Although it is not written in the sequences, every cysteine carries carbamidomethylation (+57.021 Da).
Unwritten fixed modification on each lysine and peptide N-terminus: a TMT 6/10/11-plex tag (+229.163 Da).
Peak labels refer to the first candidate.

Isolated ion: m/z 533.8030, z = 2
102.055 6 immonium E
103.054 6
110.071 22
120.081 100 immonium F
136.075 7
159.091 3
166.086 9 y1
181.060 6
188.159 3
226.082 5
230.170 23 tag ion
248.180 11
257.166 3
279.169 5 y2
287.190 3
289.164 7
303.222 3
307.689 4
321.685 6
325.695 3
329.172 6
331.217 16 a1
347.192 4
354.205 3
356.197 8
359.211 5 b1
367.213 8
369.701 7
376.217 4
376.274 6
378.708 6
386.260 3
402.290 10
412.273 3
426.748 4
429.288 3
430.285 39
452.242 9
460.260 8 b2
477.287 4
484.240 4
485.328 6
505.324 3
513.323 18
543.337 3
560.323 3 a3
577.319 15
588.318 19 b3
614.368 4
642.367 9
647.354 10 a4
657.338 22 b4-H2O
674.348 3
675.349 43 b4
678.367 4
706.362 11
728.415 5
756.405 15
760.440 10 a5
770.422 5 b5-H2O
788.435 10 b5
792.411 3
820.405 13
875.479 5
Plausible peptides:
1. ETQSIIF (98%)
Modifications: only the fixed ones; Formula: C46[13C]4H80N9[15N]O15; Calculated mass: 1065.5909 Da; Intensity explained: 46%; Peptide ends: one end was not made by the enzyme; Order taken from the database: none

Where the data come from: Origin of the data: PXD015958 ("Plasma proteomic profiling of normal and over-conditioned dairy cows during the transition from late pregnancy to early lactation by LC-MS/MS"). The sample comes from Bos taurus. Experimental condition: strain: Holstein; material: blood plasma. Cleavage enzyme: trypsin. The instrument used was Q Exactive Plus.